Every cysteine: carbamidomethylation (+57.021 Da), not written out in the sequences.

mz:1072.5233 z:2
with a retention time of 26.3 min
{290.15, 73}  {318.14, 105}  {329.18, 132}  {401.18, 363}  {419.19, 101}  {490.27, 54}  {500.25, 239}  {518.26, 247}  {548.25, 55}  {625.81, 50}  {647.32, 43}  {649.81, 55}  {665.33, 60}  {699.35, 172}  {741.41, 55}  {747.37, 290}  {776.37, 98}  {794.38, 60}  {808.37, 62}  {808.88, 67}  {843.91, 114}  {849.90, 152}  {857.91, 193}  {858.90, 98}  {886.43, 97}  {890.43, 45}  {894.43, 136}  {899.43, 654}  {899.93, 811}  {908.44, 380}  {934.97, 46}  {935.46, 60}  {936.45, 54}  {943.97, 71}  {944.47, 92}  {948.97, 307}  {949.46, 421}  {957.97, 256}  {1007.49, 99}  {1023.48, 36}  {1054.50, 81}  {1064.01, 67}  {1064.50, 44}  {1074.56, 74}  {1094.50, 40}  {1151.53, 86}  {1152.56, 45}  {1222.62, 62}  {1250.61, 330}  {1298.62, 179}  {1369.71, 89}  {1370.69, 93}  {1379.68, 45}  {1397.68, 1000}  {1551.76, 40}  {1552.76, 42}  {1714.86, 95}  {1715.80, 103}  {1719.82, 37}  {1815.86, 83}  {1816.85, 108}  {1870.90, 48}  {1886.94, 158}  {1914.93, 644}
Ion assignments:
329.18,y(3)
747.37,y(7)
894.43,y(8)
1007.49,b(10)
1094.50,b(11)
1151.53,b(12)
1250.61,b(13)
625.81,b(13)^2+
1397.68,b(14)
699.35,b(14)^2+
1551.76,b(16)
776.37,b(16)^2+
857.91,b(17)^2+
1815.86,b(18)
908.44,b(18)^2+
1914.93,b(19)
957.97,b(19)^2+
1719.82,y(16)-17
1816.85,y(17)-17
1379.68,b(14)-18
899.43,b(18)-18^2+
899.93,b(18)-17^2+
948.97,b(19)-18^2+
949.46,b(19)-17^2+
1222.62,a(13)
1886.94,a(19)
1064.01,precursor-17^2+
318.14,PGY internal
419.19,PGYT internal
518.26,PGYTV internal
1552.76,b(16) isotope
Sequences that fit:
1) VPGGPNVRDDSGVFPGYTVPN [90%]
Mods: none
Elemental formula: C95H142N26O31
Theoretical neutral mass: 2143.0334 Da
Error: -0.6 ppm
Backbone bonds with an ion: 9 of 20
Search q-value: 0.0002
Precursor neutral mass: 2143.032 Da
Termini: one end was not made by the enzyme

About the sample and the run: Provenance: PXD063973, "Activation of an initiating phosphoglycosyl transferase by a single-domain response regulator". Sample source (organism): Myxococcus xanthus DK 1622. Conditions of this sample: strain: DK1622 background; material: cells. Enzymatic digestion was performed using trypsin. How were the spectra acquired? On Orbitrap Exploris 480, using HCD.